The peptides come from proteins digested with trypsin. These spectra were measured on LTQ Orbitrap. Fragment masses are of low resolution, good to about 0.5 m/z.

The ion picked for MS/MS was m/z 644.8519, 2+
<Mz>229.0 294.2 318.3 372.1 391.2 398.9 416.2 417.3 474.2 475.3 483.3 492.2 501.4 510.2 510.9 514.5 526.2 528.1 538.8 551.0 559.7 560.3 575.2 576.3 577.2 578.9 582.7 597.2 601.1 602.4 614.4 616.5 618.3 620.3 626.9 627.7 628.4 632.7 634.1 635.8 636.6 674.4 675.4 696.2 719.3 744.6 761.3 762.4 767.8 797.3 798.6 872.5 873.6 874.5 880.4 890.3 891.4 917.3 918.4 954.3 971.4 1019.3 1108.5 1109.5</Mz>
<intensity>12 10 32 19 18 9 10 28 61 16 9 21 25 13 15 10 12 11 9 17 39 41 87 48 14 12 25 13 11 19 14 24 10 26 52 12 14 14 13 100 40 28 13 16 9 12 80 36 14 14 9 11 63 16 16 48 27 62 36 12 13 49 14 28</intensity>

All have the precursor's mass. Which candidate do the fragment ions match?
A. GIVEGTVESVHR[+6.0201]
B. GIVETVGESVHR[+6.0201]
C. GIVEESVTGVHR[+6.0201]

Option C, GIVEESVTGVHR[+6.0201].

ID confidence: 99%
Peaks accounted for: 318.3 y2 | 417.3 y3 | 474.2 y4 | 575.2 y5 | 674.4 y6 | 761.3 y7 | 890.3 y8 | 1019.3 y9 | 559.7 y10^2 | 616.5 y11^2 | 528.1 b5 | 872.5 b9 | 971.4 b10 | 1108.5 b11 | 597.2 b6-H2O | 797.3 b8-H2O | 510.2 b5-H2O or y9^2 | 635.8 prec-H2O^2 | 475.3 y4 isotope | 675.4 y6 isotope | 762.4 y7 isotope | 891.4 y8 isotope